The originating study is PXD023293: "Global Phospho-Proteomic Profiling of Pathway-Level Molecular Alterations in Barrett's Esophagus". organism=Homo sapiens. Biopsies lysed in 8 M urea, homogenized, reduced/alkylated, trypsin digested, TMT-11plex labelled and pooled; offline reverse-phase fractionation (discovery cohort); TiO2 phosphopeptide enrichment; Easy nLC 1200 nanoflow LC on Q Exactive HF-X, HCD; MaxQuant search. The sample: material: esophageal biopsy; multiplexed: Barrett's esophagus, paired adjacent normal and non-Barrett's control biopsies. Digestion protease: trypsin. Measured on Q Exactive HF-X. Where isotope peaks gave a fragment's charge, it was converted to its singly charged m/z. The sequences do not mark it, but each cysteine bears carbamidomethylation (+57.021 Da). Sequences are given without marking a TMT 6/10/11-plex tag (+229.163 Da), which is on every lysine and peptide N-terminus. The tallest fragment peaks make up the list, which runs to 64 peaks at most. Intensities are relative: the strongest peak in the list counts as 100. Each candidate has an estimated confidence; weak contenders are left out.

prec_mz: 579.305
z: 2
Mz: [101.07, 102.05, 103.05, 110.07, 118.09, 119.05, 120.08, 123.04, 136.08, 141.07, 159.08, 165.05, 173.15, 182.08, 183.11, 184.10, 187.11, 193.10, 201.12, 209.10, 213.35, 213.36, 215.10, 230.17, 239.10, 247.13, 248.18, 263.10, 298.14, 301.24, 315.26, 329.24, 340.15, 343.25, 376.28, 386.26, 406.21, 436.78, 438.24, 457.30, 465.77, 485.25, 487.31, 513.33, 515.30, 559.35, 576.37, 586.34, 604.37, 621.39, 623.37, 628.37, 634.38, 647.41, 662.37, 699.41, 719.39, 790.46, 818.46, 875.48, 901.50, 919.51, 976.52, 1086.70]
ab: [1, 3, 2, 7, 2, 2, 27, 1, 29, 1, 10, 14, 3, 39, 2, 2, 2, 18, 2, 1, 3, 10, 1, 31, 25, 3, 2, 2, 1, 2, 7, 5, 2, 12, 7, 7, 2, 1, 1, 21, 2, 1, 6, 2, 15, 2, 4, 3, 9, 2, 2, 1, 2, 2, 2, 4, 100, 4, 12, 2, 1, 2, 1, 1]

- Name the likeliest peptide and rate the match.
  INFDVTGY
Chance of being right: 99%

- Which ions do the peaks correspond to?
  120.08 [immonium F], 136.08 [immonium Y], 141.07 [int TG-H2O], 159.08 [int TG], 182.08 [y1], 183.11 [int VT-H2O], 187.11 [int DV-CO], 201.12 [int VT], 215.10 [int DV], 230.17 [whole tag], 239.10 [y2], 263.10 [int FD], 315.26 [a1], 340.15 [y3], 343.25 [b1], 457.30 [b2], 576.37 [a3], 604.37 [b3], 719.39 [b4], 790.46 [a5], 818.46 [b5], 901.50 [b6-H2O], 919.51 [b6], 976.52 [b7]

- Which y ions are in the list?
  y1, y2 and y3.

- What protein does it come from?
  Myosin-10 (MYH10, P35580), residues 248 to 255 (other genes whose proteins hold it: 1).

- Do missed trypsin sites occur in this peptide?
  It has none.